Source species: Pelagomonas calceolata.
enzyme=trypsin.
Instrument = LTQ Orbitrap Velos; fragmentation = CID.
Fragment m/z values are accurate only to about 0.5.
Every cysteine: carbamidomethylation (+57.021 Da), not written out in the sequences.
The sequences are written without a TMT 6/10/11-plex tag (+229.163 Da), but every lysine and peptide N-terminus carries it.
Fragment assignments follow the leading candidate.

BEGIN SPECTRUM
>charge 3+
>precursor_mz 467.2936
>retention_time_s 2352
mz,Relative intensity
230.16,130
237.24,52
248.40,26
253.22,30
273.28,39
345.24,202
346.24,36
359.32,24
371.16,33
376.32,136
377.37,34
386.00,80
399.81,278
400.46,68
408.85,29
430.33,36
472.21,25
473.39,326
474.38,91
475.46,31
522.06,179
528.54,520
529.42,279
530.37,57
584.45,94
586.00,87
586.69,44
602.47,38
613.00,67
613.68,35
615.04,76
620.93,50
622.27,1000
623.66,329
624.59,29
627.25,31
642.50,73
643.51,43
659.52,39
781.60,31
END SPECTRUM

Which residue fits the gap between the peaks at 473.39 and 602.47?
A residue mass of 129.04, that of glutamate (E), matches the observed gap of 129.08.

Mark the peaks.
{"y7^2": 528.54, "y2": 473.39, "b5^2": 399.81, "b1": 345.24, "y1": 376.32, "y3-H2O": 584.45, "y2+i": 474.38, "b4": 642.50, "y2^2": 237.24, "y3": 602.47, "a2": 430.33, "y1+i": 377.37, "y1-NH3": 359.32}

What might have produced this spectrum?
DLALREPK
Est. probability: 99%

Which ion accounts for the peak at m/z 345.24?
Ion b1 is the peak at m/z 345.24: the first residue (D), charge 1+.